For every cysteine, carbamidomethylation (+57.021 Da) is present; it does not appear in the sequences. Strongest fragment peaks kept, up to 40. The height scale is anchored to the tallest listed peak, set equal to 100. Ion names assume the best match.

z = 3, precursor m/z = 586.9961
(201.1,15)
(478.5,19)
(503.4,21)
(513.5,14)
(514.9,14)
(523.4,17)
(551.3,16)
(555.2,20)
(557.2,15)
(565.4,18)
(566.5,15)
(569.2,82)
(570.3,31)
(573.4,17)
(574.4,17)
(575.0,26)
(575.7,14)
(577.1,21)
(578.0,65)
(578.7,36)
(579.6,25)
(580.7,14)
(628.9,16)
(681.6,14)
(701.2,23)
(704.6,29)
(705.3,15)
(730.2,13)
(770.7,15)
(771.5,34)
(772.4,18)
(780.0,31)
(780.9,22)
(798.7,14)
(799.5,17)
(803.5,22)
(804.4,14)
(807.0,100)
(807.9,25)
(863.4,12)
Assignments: b2 at 201.1 | y5 at 503.4 | b6-NH3 at 555.2 | b12^2 or y12-H2O^2 at 628.9 | y15^2 at 780.0 | y7 at 803.5 | y7 M+1 at 804.4 | b16^2 at 807.0
Rank 1: SLVANSATLVNWVTGVK, good
PTMs: none
Calculated monoisotopic mass: 1757.9676 Da
Share of listed intensity explained: 25%
Cleavages seen: 4 of 16
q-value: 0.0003
Protein match: diaminopimelate decarboxylase (KP509_14G008300, A0A8T2T5I2)
Species: Ceratopteris richardii
Order not shown by the fragments: S1-L2, V3-V10, N11-W12, V13-V16

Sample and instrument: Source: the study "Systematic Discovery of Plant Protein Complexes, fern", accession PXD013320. The biological source of the sample is Ceratopteris richardii. Recorded for this sample: run type: fraction series; material: frond extract; extract: native extract, size exclusion chromatography. Enzymatic digestion was performed using trypsin. The mass spectrometer used for acquisition was Orbitrap Fusion. Fragment m/z values are accurate only to about 0.5.